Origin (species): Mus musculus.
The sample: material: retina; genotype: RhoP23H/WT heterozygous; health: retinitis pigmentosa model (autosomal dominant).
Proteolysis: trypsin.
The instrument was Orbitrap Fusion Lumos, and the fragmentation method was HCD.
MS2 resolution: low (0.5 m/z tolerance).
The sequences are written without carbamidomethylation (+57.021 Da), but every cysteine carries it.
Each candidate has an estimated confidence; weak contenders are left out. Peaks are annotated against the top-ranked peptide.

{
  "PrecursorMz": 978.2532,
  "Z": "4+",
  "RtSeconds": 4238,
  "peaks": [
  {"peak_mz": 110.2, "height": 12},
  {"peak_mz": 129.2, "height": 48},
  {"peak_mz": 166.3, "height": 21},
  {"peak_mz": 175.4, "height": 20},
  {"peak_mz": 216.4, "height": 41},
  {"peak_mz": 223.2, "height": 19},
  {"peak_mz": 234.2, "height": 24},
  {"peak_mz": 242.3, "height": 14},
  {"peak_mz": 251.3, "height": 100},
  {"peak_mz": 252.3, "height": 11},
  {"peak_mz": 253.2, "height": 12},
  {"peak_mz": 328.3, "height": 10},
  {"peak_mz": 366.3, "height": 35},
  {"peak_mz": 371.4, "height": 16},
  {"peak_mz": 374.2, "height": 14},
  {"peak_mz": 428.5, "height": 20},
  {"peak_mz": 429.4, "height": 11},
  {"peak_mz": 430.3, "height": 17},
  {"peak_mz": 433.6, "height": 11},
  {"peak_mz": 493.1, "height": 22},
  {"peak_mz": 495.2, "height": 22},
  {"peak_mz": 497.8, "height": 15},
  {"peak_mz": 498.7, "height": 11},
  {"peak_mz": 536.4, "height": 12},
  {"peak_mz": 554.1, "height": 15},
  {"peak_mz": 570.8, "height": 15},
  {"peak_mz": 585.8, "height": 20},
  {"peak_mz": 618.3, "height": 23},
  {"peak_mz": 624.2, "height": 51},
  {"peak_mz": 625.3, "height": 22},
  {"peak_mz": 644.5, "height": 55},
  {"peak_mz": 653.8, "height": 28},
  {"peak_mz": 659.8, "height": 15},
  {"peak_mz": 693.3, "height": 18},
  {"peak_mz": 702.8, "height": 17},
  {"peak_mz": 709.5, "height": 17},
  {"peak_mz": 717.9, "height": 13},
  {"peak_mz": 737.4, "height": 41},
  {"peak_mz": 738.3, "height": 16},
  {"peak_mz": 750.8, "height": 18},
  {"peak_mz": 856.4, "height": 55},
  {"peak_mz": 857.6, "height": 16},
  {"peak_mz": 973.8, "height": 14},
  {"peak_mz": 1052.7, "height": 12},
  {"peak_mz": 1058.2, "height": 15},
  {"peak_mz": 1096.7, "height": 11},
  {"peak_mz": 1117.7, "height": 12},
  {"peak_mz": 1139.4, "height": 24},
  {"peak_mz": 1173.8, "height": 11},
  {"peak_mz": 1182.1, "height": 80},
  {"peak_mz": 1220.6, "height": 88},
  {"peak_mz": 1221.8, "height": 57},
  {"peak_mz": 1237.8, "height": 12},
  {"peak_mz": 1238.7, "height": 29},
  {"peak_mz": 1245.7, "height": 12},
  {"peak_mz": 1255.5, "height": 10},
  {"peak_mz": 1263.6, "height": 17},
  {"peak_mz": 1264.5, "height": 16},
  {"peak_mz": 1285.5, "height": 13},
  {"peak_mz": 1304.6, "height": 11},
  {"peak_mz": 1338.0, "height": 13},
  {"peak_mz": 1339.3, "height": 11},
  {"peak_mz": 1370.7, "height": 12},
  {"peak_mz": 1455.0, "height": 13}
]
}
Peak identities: 175.4 (y1 +R), 430.3 (y4 +AAL), 644.5 (y6 +LT), 856.4 (y8 +PD), 493.1 (y9²⁺ +K), 536.4 (y10²⁺ +S), 702.8 (y19³⁺), 1117.7 (y20²⁺ +E), 1182.1 (y21²⁺ +Q[Deamidated]), 1238.7 (y22²⁺ +I), 1096.7 (y29³⁺), 1139.4 (y30³⁺ +E), 1220.6 (y32³⁺ +DE), 251.3 (b2 +LH), 366.3 (b3 +D), 495.2 (b4 +E), 624.2 (b5 +E), 737.4 (b6 +I), 433.6 (b7²⁺ +Q), 497.8 (b8²⁺ +E), 618.3 (b10²⁺ +LQ), 717.9 (b12²⁺ +AQ), 1263.6 (b21²⁺), 1370.7 (b23²⁺ +VD), 1455.0 (b25-H2O²⁺), 223.2 (a2), 653.8 (b11²⁺ or y18-H2O³⁺), 110.2 (imm(H)), 625.3 (b5+i), 738.3 (b6+i), 857.6 (y8+i)
Candidate: LHDEEIQELQAQIQ[Deamidated]EQHVQIDVDVSKPDLTAALR
Certainty: about even, 55%
Other possibilities: LHDEEIQELQAQIQEQ[Deamidated]HVQIDVDVSKPDLTAALR (less likely, 20%); LHDEEIQELQAQIQEQHVQ[Deamidated]IDVDVSKPDLTAALR (less likely, 15%)
The doubt is over which residue is modified.
Source protein: Vimentin (Vim, P20152); Position in protein: 237-270; Protein's organism: Mus musculus; Precursor neutral mass: 3908.984 Da